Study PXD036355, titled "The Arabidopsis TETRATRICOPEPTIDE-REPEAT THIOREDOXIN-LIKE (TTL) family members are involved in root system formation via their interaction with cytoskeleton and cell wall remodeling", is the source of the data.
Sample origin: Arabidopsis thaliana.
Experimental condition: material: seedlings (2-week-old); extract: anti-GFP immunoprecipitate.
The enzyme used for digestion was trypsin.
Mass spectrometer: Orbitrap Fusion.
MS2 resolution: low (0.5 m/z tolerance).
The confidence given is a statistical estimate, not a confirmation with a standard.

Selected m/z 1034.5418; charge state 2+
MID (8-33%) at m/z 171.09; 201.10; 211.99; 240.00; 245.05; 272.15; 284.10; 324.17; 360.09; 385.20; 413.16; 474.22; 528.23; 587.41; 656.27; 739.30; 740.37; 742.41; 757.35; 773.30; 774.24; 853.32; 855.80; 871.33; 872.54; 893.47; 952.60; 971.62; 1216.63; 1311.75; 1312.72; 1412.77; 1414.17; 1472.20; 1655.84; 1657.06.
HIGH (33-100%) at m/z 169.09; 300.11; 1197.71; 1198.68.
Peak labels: 360.09 is y3; 474.22 is y4; 587.41 is y5; 773.30 is y7; 872.54 is y8; 971.62 is y9; 1197.71 is y11; 1311.75 is y12; 1412.77 is y13; 1655.84 is y15; 169.09 is b2; 300.11 is b3; 413.16 is b4; 528.23 is b5; 656.27 is b6; 757.35 is b7; 871.33 is b8; 739.30 is b7-H2O; 853.32 is b8-H2O; 272.15 is a3; 385.20 is a4; 774.24 is y7 13C; 1198.68 is y11 13C; 1312.72 is y12 13C
Assignment: [Delta:H(2)C(2)]-AAMLDQTNPEVVSVLNNVK (prob. 85%) / something else (prob. 15%)
Modified residues: an acetaldehyde adduct on the N-terminus
Theoretical neutral mass: 2067.0670 Da
Mass error: +1.0 ppm
Explained intensity: 78%
Bond coverage: 13 of 18
Neutral mass: 2067.069 Da